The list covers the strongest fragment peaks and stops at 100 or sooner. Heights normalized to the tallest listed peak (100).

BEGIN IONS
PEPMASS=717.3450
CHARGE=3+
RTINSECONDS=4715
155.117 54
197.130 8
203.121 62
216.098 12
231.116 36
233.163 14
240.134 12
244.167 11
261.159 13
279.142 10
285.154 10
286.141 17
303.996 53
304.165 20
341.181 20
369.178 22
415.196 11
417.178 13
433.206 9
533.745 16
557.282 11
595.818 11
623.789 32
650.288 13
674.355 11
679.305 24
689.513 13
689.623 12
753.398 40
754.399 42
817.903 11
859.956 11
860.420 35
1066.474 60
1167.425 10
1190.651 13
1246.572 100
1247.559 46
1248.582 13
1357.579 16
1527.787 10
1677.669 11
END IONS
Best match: VMEGVFIQPSSDPIHHDEL - 90%
Formula: C95H144N24O31S
Precursor mass error: -0.9 ppm
Share of listed intensity explained: 40%
Bond coverage: 6 of 18
Source protein: Stromal cell-derived factor 2-like 1 (sdf2l1, A2BIR7)
Residues: 200-218
Organism: Danio rerio
Neutral mass: 2149.013 Da
Order not shown by the fragments: V1-M2, E3-G4, F6-Q8, P9-D12, P13-I14, H15-L19
Peak annotations:
y5: 650.288
y7: 860.420
y11: 1246.572
y11++: 623.789
y14++: 817.903
b2: 231.116
b4: 417.178
y12-NH3: 1357.579
y12-NH3++: 679.305
a2: 203.121
int(EGV): 286.141
int(GVF): 304.165
int(EGVF): 433.206

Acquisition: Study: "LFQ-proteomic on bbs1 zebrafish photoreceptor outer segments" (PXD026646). Organism(s): Danio rerio. Experimental condition: material: photoreceptor outer segments (retina); genotype: bbs1 knockout; time: adult, 5 months; extract: sucrose gradient enriched outer segments. Digested with trypsin. Fragment spectra were generated by HCD and measured on Q Exactive HF.